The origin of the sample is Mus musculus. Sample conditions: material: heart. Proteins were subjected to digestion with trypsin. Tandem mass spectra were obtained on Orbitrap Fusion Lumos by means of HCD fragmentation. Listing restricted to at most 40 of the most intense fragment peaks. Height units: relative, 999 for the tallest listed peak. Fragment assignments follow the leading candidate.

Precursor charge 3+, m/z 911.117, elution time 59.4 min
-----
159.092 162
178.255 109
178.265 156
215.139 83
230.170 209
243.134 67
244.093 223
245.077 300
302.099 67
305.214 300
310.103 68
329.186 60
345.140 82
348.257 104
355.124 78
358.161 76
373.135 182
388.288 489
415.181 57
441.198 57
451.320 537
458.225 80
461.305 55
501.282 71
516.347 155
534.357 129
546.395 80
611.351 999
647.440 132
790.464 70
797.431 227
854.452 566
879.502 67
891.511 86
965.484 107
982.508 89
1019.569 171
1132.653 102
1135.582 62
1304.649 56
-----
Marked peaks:
451.320: y1
611.351: y2
797.431: y3
854.452: y4
982.508: y5
244.093: b3
373.135: b4
1019.569: b7
1132.653: b8
965.484: y5-NH3
355.124: b4-H2O
501.282: b7-H2O++
345.140: a4
215.139: int LT
243.134: int EL
245.077: int DE
302.099: int GDE
358.161: int DEL
415.181: int GDEL
516.347: int TK(tmtpro)-H2O
534.357: int TK(tmtpro)
546.395: int K(tmtpro)I
647.440: int LTK(tmtpro)
790.464: int K(tmtpro)IED
159.092: Imm-W
305.214: whole tag
Rank 1: AGDELTK(tmtpro)IEDEDEQGWC(cam)K(tmtpro)
Certainty: 0.99
Calculated monoisotopic mass: 2730.3304 Da | Intensity explained: 76% | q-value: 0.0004 | Organism: Mus musculus | Precursor neutral mass: 2730.329 Da